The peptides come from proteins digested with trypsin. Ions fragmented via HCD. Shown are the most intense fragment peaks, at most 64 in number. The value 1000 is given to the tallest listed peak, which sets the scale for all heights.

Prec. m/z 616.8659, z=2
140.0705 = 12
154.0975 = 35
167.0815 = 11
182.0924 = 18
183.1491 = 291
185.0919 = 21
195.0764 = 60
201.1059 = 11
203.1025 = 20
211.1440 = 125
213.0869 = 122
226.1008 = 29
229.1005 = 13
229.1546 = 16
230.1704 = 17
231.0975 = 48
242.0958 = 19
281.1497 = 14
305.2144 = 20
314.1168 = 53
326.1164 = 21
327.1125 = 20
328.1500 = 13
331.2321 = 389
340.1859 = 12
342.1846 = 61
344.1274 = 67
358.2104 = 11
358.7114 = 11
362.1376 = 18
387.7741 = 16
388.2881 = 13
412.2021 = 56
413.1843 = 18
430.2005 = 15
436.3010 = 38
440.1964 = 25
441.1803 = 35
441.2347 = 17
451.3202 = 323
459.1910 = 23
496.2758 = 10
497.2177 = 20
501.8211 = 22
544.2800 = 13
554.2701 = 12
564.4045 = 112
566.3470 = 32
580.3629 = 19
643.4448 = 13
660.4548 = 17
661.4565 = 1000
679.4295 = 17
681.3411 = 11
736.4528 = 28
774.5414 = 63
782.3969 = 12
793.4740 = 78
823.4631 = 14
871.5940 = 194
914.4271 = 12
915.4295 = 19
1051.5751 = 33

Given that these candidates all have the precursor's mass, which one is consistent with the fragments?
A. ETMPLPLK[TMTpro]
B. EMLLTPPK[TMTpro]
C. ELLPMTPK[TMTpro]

A, i.e. ETMPLPLK[TMTpro].

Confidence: very strong, 99%
Peaks accounted for: 661.4565 [y3], 451.3202 [y1], 183.1491 [int PL-CO], 871.5940 [y5], 211.1440 [int PL], 213.0869 [b2-H2O], 564.4045 [y2], 344.1274 [b3-H2O], 774.5414 [y4], 342.1846 [int MPL], 231.0975 [b2], 436.3010 [y5²⁺], 441.1803 [b4-H2O], 459.1910 [b4], 501.8211 [y6²⁺], 305.2144 [intact tag], 203.1025 [a2], 362.1376 [b3], 387.7741 [y4²⁺], 229.1005 [int MP], 643.4448 [y3-H2O], 554.2701 [b5-H2O], 201.1059 [int MP-CO]